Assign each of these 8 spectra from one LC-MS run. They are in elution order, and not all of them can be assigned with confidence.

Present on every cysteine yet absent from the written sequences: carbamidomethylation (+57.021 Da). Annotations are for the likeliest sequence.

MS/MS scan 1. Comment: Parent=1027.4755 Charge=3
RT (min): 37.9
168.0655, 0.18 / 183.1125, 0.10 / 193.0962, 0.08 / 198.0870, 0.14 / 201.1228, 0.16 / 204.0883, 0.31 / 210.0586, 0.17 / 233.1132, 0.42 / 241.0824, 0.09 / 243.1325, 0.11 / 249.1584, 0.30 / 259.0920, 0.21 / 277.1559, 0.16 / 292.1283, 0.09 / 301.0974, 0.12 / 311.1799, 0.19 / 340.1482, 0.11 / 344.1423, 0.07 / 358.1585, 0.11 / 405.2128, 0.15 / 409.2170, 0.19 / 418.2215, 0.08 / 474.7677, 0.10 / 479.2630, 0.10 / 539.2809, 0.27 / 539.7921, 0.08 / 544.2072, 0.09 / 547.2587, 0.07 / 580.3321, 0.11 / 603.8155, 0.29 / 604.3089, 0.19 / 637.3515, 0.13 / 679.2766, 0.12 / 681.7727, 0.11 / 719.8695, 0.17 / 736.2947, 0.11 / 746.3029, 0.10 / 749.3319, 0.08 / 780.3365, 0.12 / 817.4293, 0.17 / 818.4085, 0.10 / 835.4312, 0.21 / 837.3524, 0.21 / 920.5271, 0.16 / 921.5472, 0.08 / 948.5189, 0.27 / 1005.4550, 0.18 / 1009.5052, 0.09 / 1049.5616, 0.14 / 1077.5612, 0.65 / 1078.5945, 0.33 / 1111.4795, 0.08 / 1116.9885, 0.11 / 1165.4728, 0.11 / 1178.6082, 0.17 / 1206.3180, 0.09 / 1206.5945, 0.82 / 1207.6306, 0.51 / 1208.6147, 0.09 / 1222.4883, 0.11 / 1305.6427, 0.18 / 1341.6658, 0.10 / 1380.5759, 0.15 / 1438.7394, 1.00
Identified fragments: 233.11 -> y2 +VD | 1341.67 -> y13 | 1438.74 -> y14 +P | 719.87 -> y14²⁺ | 277.16 -> b2 +LY | 405.21 -> b3 +Q | 679.28 -> b6 +GGC | 780.34 -> b7 +T | 837.35 -> b8 +G | 1005.46 -> b10 +PA | 1165.47 -> b11 +C | 1222.49 -> b12 +G | 1380.58 -> b14 +TG | 344.14 -> y3-H2O | 249.16 -> a2 | 340.15 -> int(EEV-H2O) | 358.16 -> int(EEV)
Interpretation: LYQGGCTGPACGTGYVPGRPATGPTIEEVD
P(correct): 90%
Precursor mass error: +1.0 ppm
Protein's organism: Homo sapiens
Measured neutral mass: 3079.405 Da

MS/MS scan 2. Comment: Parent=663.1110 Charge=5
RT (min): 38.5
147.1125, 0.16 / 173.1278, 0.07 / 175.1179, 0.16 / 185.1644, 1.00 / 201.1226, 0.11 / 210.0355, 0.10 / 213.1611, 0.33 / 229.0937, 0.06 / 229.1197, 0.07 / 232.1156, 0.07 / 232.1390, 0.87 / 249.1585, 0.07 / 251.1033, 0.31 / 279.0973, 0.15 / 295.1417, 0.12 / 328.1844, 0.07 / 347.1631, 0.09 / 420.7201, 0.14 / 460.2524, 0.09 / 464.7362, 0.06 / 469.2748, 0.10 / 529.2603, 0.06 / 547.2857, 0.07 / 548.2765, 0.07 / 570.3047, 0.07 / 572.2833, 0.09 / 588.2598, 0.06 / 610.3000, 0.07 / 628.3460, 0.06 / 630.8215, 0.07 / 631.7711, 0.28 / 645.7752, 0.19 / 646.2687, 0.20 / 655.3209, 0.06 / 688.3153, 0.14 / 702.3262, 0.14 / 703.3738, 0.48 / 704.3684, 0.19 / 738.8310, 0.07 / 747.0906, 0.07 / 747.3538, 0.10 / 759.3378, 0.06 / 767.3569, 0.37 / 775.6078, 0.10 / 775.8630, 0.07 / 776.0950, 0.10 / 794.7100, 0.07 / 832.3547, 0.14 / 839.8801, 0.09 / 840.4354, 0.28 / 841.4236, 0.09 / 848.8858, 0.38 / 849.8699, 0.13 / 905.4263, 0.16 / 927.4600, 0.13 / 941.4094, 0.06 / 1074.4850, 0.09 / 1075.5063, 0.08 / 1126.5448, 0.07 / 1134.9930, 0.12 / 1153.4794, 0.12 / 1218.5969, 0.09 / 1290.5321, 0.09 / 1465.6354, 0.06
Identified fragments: 175.12 -> y1 +R | 232.14 -> y2 +G | 347.16 -> y3 +D | 460.25 -> y4 +I | 703.37 -> y7 +GSV | 840.44 -> y8 +H | 420.72 -> y8²⁺ | 927.46 -> y9 +S | 1218.60 -> y12 +GSF | 738.83 -> y14²⁺ +EE | 767.36 -> y15²⁺ +G | 848.89 -> y16²⁺ +Y | 905.43 -> y17²⁺ +I | 702.33 -> y20³⁺ +TGH | 213.16 -> b2 +VL | 328.18 -> b3 +D | 628.35 -> y6-H2O | 529.26 -> y10-NH3²⁺ | 572.28 -> y11-H2O²⁺ | 839.88 -> y16-H2O²⁺ | 588.26 -> b5-H2O | 185.16 -> a2 | 201.12 -> int(LD-CO) | 229.12 -> int(LD) | 251.10 -> int(DY-CO) | 279.10 -> int(DY)
Interpretation: VLDYDTSHIYTGHIYGEEGSFSHGSVIDGR
P(correct): 99%
Precursor mass error: +0.6 ppm
Protein's organism: Homo sapiens
Measured neutral mass: 3310.519 Da

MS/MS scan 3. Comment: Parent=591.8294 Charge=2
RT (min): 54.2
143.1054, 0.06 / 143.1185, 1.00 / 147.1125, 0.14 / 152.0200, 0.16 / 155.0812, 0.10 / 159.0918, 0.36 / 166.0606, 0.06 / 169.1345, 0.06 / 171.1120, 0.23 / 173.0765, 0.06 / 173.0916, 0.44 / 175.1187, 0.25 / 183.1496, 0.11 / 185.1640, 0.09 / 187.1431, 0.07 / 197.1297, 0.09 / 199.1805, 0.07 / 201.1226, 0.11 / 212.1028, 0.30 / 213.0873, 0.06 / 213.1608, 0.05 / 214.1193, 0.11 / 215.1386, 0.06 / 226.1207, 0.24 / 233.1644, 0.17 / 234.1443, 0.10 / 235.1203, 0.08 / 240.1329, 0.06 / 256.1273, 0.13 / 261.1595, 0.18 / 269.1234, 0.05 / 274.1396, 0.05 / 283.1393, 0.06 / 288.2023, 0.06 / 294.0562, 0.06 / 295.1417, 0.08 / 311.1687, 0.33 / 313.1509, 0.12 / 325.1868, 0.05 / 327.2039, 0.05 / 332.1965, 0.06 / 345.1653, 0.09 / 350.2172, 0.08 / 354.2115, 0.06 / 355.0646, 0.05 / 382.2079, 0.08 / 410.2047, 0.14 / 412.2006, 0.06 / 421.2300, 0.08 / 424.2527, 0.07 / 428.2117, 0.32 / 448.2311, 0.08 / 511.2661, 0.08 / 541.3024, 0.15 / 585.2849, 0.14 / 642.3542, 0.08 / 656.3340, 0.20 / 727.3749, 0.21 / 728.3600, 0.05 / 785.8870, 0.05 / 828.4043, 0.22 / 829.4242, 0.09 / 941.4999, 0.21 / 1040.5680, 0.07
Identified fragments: 173.09 -> y2 +GP | 274.14 -> y3 +T | 428.21 -> y5 +PG | 541.30 -> y6 +L | 261.16 -> b2 +LF | 332.20 -> b3 +A | 642.35 -> b6 +PNV | 155.08 -> y2-H2O | 256.13 -> y3-H2O | 313.15 -> y4-H2O | 410.20 -> y5-H2O | 233.16 -> a2 | 283.14 -> int(APN) | 311.17 -> int(PNV) | 327.20 -> int(NVL) | 382.21 -> int(APNV) | 424.25 -> int(PNVL)
Interpretation: LFAPNVLPGTGP
P(correct): 99%
Precursor mass error: -0.2 ppm
Protein's organism: Homo sapiens
Measured neutral mass: 1181.644 Da

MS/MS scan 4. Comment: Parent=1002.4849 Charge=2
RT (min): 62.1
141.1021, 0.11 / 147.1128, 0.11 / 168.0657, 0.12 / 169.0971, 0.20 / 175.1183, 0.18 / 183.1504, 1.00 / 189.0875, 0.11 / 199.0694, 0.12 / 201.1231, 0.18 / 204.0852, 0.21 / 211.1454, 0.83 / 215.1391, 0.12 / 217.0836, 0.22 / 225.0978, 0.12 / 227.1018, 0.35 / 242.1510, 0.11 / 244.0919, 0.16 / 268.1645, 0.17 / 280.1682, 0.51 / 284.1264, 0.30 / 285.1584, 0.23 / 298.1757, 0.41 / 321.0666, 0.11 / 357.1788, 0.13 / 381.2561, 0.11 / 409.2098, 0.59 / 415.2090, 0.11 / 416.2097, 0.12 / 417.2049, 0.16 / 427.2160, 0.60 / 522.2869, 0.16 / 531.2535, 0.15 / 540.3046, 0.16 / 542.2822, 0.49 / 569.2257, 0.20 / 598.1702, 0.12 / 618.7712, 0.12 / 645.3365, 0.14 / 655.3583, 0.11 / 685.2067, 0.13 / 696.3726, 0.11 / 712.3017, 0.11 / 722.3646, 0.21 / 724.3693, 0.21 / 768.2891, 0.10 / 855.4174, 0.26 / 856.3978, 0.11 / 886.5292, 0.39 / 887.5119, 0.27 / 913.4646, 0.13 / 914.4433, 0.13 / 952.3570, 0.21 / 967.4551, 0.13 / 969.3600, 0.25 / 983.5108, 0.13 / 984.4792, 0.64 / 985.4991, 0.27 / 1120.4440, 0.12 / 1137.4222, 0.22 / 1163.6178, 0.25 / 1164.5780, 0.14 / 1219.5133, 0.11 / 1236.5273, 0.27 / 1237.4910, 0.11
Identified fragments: 542.28 -> y5 | 655.36 -> y6 +L | 285.16 -> b3 +NAV | 768.29 -> b6 +CCY | 969.36 -> b8 +NS | 1236.53 -> b11 +PAV | 227.10 -> y2-H2O | 427.22 -> y4-H2O | 1120.44 -> b10-NH3 | 1219.51 -> b11-NH3
Interpretation: NAVCCYNSPAVILPISEP
P(correct): 90%
Precursor mass error: +3.0 ppm
Protein's organism: Homo sapiens
Measured neutral mass: 2002.955 Da

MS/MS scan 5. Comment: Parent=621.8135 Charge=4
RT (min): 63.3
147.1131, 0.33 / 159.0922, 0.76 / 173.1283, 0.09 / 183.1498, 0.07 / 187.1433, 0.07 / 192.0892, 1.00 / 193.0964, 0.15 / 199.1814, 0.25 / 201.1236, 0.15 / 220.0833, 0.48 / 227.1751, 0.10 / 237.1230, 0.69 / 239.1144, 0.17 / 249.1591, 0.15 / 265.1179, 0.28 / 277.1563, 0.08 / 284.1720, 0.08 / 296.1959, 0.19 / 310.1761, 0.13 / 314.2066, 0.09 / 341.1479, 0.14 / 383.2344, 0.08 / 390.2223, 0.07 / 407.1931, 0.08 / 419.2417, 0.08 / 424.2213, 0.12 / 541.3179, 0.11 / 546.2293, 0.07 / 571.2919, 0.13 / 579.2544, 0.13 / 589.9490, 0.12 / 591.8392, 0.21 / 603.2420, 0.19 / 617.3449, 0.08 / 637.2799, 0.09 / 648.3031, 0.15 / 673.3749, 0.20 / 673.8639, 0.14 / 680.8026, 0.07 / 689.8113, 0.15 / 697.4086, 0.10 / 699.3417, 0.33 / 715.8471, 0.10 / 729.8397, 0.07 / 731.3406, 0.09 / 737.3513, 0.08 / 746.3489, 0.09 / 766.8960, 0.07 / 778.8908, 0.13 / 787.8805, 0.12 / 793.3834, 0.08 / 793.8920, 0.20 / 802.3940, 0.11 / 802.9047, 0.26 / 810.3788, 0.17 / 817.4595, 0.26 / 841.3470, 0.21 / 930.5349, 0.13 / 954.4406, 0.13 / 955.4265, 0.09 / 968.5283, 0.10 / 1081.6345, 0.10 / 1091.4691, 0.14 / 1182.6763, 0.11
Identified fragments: 147.11 -> y1 +K | 390.22 -> y3 +GW | 697.41 -> y6 +PPI | 968.53 -> y8 +DR | 1081.63 -> y9 +L | 541.32 -> y9²⁺ | 1182.68 -> y10 +T | 591.84 -> y10²⁺ | 673.37 -> y11²⁺ +Y | 239.11 -> b2 +TH | 579.25 -> b5 +PDQ | 341.15 -> int(PDQ) | 159.09 -> immonium W
Interpretation: THPDQFNLWYTLDRPPIGWK
P(correct): 90%
Precursor mass error: -5.5 ppm
Protein's organism: Homo sapiens
Measured neutral mass: 2483.225 Da

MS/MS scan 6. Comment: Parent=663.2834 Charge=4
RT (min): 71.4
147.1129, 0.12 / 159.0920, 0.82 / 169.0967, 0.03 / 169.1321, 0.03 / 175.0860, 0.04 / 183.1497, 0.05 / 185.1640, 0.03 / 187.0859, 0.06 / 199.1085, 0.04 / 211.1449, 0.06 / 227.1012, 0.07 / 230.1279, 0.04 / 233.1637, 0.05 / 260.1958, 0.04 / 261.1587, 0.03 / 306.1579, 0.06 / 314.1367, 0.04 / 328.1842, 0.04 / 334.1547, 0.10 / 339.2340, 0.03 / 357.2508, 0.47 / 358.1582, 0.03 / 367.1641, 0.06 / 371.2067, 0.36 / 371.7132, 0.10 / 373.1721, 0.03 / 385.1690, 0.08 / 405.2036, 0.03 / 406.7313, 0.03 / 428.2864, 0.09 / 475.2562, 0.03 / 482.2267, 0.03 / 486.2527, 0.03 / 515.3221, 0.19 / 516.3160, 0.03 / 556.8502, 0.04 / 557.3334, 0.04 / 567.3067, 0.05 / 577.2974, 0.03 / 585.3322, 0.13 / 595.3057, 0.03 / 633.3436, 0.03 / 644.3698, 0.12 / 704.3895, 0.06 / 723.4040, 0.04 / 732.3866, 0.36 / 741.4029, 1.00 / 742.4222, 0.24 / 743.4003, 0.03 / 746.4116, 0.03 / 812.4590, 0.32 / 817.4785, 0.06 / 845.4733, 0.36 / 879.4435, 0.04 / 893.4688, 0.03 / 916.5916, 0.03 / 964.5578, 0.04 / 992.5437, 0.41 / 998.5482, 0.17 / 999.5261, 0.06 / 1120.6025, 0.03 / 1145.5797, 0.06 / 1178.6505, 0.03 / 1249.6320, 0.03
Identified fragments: 147.11 -> y1 +K | 227.10 -> b5³⁺ | 373.17 -> b9³⁺
Interpretation: HHFQEFSFGGGLFDDMFEDMEK
P(correct): 45%
Measured neutral mass: 2649.104 Da
Probable second peptide in the scan: KEDLVFIFWAPESAPLK [z=3] - 260.20 -> y2 | 357.25 -> y3 | 428.29 -> y4 | 486.25 -> b4 | 515.32 -> y5 | 845.47 -> b7 | 992.54 -> b8

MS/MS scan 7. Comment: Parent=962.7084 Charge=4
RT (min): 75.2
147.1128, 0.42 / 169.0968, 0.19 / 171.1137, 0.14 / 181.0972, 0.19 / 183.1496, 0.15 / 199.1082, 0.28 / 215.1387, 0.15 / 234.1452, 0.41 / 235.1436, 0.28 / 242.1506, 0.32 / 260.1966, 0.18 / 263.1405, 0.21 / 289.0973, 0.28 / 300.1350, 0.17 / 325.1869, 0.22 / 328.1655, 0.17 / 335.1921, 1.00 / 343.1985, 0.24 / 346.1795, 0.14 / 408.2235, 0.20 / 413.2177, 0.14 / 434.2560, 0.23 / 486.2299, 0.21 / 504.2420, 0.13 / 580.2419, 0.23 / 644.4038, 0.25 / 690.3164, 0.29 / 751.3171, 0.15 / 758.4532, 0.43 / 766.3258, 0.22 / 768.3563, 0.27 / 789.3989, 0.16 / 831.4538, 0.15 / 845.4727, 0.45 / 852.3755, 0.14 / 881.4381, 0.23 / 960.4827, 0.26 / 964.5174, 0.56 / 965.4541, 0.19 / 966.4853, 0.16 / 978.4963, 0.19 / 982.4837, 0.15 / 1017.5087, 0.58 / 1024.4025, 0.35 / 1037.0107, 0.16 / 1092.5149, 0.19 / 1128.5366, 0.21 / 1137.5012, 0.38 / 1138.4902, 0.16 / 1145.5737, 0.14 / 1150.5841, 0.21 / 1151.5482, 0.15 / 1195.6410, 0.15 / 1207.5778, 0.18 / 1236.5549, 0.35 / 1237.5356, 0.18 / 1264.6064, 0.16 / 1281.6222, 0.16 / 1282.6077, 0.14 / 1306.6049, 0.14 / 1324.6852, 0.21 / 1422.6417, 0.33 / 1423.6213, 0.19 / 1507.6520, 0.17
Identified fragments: 147.11 -> y1 +K | 234.15 -> y2 +S | 335.19 -> y3 +T | 434.26 -> y4 +V | 644.40 -> y6 +PL | 758.45 -> y8 +GG | 845.47 -> y9 +S | 960.48 -> y10 +D | 1017.51 -> y11 +G | 1145.57 -> y12 +Q | 1507.65 -> y15 +DSC | 263.14 -> b2 +YV | 768.36 -> b6 | 881.44 -> b7 +I | 982.48 -> b8 +T | 1150.58 -> b10 +PA | 1281.62 -> b11 +M | 1128.54 -> y12-NH3 | 852.38 -> y17-NH3²⁺ | 751.32 -> b6-NH3 | 965.45 -> b8-NH3 | 1264.61 -> b11-NH3 | 235.14 -> a2 | 169.10 -> int(PA) | 171.11 -> int(TP-CO) | 181.10 -> int(TP-H2O) | 199.11 -> int(TP) | 215.14 -> int(IT) | 242.15 -> int(LQ) | 289.10 -> int(CQ) | 300.14 -> int(PAM) | 325.19 -> int(GGPL) | 413.22 -> int(LQGN)
Interpretation: YVYDNLITPAMICAGFLQGNVDSCQGDSGGPLVTSK
P(correct): 90%
Precursor mass error: +3.7 ppm
Protein's organism: Homo sapiens
Measured neutral mass: 3846.804 Da

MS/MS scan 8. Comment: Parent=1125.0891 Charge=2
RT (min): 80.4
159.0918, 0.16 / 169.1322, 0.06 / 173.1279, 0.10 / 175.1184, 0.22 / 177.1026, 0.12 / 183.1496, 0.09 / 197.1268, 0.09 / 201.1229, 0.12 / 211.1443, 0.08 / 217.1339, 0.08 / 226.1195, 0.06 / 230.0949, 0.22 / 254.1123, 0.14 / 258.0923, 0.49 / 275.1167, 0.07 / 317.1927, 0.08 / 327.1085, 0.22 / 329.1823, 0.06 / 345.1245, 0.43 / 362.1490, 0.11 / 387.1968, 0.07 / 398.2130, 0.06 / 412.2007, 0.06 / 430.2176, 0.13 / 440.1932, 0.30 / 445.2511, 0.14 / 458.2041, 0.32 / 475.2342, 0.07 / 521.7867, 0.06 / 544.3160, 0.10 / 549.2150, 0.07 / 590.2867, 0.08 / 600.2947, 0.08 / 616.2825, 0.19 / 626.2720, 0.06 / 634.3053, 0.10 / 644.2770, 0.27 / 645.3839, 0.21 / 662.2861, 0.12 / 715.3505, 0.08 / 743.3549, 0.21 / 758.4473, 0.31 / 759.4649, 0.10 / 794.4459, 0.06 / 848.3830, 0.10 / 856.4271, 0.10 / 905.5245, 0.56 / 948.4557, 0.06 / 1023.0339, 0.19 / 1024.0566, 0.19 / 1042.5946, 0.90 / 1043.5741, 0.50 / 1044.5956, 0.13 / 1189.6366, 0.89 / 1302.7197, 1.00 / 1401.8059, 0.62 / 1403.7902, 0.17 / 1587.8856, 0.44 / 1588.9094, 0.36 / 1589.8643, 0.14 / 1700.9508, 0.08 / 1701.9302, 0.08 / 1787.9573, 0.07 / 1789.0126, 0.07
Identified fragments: 175.12 -> y1 +R | 317.19 -> y3 +AA | 445.25 -> y4 +Q | 544.32 -> y5 +V | 758.45 -> y7 +LT | 905.52 -> y8 +F | 1042.59 -> y9 +H | 521.79 -> y9²⁺ | 1189.64 -> y10 +F | 1302.72 -> y11 +L | 1401.81 -> y12 +V | 1587.89 -> y13 +W | 794.45 -> y13²⁺ | 1700.95 -> y14 +L | 1023.03 -> y17²⁺ +PCS | 549.22 -> b5 | 662.29 -> b6 +L | 848.38 -> b7 +W | 644.28 -> b6-H2O | 177.10 -> a2 | 173.13 -> int(SL-CO) | 201.12 -> int(SL) | 230.09 -> int(PC-CO) | 258.09 -> int(PC) | 329.18 -> int(TVQ) | 345.12 -> int(PCS) | 458.20 -> int(PCSL) | 743.35 -> int(PCSLWV) | 159.09 -> immonium W
Interpretation: GFPCSLWVLFHFLTVQAAR
P(correct): 99%
Precursor mass error: +0.9 ppm
Protein's organism: Homo sapiens
Measured neutral mass: 2248.164 Da

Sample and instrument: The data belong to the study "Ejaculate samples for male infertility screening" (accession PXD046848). The sample was sourced from Homo sapiens. Sample details: material: whole ejaculate; clinical group: healthy normozoospermic fertile. The digestion used trypsin. Measurements were performed with Q Exactive HF as the instrument.